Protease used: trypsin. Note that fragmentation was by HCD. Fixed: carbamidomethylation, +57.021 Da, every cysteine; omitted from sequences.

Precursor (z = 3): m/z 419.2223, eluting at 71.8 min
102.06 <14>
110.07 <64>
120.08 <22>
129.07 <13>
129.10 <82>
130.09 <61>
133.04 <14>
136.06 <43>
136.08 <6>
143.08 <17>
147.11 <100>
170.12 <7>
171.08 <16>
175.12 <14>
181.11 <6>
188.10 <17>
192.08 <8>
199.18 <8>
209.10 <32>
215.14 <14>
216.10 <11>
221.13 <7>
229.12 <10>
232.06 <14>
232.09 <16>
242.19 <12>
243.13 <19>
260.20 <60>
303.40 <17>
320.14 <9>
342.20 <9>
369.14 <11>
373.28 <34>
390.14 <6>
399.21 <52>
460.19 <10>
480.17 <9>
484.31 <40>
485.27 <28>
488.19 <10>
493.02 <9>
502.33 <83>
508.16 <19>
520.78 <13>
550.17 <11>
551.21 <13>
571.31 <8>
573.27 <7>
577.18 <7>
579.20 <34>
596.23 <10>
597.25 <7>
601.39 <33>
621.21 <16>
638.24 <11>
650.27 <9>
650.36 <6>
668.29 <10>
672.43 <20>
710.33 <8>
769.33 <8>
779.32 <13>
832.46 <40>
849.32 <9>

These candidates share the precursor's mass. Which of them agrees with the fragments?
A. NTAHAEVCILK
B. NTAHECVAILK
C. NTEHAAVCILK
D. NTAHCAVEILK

D - NTAHCAVEILK.

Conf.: 99%
Fragment annotation: 102.06 Imm-E, 110.07 Imm-H, 129.10 y1-H2O, 130.09 y1-NH3, 133.04 Imm-C(cam), 147.11 y1, 181.11 int(AH-CO), 188.10 a2, 209.10 int(AH), 215.14 int(EI-CO), 216.10 b2, 229.12 int(VE), 242.19 y2-H2O, 243.13 int(EI), 260.20 y2, 342.20 int(VEI), 369.14 int(AHC), 373.28 y3, 460.19 int(CAVE), 484.31 y4-H2O, 485.27 y8(2+), 502.33 y4, 520.78 y9(2+), 571.31 y10(2+), 601.39 y5, 638.24 b6-NH3, 672.43 y6, 832.46 y7